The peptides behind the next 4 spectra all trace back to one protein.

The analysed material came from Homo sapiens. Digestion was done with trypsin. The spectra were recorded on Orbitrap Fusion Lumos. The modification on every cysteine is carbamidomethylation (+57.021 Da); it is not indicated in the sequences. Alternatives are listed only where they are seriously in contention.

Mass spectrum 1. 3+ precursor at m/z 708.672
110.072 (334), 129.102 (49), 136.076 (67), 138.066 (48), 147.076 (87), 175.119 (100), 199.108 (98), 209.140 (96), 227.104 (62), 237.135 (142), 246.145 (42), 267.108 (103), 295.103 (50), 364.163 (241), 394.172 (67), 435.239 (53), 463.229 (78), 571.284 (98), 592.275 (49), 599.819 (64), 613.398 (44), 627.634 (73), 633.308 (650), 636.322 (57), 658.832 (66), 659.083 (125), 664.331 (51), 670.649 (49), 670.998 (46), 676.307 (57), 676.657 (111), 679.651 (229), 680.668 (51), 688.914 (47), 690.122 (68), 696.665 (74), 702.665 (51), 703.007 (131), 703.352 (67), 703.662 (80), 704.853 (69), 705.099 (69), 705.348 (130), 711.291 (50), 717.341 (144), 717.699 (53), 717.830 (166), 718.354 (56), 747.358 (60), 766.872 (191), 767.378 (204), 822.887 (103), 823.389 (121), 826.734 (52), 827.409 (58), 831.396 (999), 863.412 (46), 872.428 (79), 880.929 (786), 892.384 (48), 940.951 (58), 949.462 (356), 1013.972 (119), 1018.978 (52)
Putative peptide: PEHVEVYERTHGQSHYR
Estimated probability: 99%
Matched peaks:
110.072,immonium H
136.076,immonium Y
175.119,y1
199.108,a2
209.140,internal HV-CO
227.104,b2
237.135,internal HV
267.108,internal EH
364.163,b3
435.239,a4
463.229,b4
571.284,y9^2
592.275,b5
633.308,y15^3
702.665,parent-H2O^3
703.007,parent-NH3^3
717.341,y11^2
747.358,y6
766.872,y12^2
767.378,y12^2+i
822.887,y13-NH3^2
823.389,y13-NH3^2+i
831.396,y13^2
872.428,y14-NH3^2
880.929,y14^2
940.951,y15-NH3^2
949.462,y15^2
1013.972,y16^2

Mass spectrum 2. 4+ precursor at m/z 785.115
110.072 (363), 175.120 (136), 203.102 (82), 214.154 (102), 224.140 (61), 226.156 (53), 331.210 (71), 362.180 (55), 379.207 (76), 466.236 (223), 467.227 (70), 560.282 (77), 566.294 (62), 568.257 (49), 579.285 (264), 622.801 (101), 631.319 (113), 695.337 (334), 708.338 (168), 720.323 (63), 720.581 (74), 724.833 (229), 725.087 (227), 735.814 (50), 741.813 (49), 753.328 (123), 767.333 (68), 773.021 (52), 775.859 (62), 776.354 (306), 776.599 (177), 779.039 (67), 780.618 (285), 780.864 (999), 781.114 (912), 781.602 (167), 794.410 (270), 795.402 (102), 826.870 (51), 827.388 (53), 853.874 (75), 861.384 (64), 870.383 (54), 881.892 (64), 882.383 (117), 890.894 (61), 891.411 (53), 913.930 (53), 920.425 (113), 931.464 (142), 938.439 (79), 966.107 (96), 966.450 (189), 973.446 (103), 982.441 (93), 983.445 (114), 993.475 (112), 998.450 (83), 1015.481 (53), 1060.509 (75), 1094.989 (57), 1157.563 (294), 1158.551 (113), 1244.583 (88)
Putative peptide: QLHGQEQGHHGQEEQGLSPEHVEVYER
Estimated probability: 99%
Matched peaks:
110.072,immonium H
175.120,y1
214.154,a2
224.140,b2-H2O
362.180,b3-NH3
379.207,b3
466.236,y7^2
467.227,y3
566.294,y4
568.257,b10-NH3^2
579.285,y9^2
622.801,y10^2
695.337,y5
708.338,y18^3
724.833,b13-H2O^2
773.021,y20^3
780.618,parent-H2O^4
780.864,parent-NH3^4
781.114,parent-NH3^4+i
794.410,y6
853.874,b15-NH3^2
861.384,b8-NH3
881.892,b16-H2O^2
882.383,b16-NH3^2
890.894,b16^2
920.425,y24^3
931.464,y7
938.439,b17-H2O^2
966.107,y25^3
982.441,b18-NH3^2
993.475,y17^2
998.450,b9-NH3
1015.481,b9
1060.509,y8
1094.989,b20-H2O^2
1157.563,y9
1244.583,y10

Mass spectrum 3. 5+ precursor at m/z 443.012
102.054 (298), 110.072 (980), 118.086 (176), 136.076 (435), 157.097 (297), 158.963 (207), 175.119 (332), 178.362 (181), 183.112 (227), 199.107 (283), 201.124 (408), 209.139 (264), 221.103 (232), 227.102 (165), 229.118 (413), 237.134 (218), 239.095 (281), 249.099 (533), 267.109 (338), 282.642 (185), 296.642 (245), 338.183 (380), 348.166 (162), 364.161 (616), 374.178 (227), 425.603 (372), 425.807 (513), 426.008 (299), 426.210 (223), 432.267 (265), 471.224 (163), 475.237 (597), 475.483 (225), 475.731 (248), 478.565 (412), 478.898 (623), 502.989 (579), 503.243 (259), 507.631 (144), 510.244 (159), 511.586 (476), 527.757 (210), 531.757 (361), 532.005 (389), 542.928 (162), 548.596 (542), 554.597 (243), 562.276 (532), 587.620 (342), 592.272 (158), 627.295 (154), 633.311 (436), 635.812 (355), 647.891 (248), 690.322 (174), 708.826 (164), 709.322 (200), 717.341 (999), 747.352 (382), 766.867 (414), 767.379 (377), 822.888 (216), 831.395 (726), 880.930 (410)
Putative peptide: SPEHVEVYERTHGQSHYR
Estimated probability: 99%
Matched peaks:
102.054,immonium E
110.072,immonium H
136.076,immonium Y
157.097,a2
175.119,y1
199.107,internal PE-CO
201.124,internal VE-CO
209.139,internal HV-CO
227.102,internal PE
229.118,internal VE
237.134,internal HV
249.099,internal EH-H2O
267.109,internal EH
338.183,y2
364.161,internal PEH
374.178,y6^2
471.224,b8^2
475.237,y3
478.565,y11^3
478.898,y11^3+i
511.586,y12^3
554.597,y13^3
562.276,y4
587.620,y14^3
592.272,internal PEHVE
627.295,y10-NH3^2
633.311,y15^3
635.812,y10^2
690.322,y5
708.826,y11-NH3^2
709.322,y11-NH3^2+i
717.341,y11^2
747.352,y6
766.867,y12^2
822.888,y13-NH3^2
831.395,y13^2
880.930,y14^2

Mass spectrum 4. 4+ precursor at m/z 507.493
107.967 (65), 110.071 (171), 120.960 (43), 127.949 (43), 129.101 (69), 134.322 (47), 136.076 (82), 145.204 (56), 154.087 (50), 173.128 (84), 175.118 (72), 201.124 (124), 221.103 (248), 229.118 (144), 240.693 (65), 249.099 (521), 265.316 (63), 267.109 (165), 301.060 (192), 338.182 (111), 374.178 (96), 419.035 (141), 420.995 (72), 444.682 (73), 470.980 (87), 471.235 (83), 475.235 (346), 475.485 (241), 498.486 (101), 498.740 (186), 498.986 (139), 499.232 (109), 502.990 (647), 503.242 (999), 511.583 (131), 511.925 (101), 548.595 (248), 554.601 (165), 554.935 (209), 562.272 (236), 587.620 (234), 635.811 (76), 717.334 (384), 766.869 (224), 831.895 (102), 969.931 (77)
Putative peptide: EHVEVYERTHGQSHYR
Estimated probability: 99%
Matched peaks:
110.071,immonium H
136.076,immonium Y
175.118,y1
201.124,internal VE-CO
229.118,internal VE
249.099,b2-H2O
267.109,b2
338.182,y2
374.178,y6^2
475.235,y3
502.990,parent-H2O^4
503.242,parent-H2O^4+i
511.583,y12^3
554.601,y13^3
554.935,y13^3+i
562.272,y4
587.620,y14^3
635.811,y10^2
717.334,y11^2
766.869,y12^2

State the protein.
Protamine-2 (PRM2, P04554).

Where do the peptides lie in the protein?
QLHGQEQGHHGQEEQGLSPEHVEVYER (20-46), SPEHVEVYERTHGQSHYR (37-54), PEHVEVYERTHGQSHYR (38-54), EHVEVYERTHGQSHYR (39-54).

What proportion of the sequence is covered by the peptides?
Of 102 residues, they cover 35 (34%).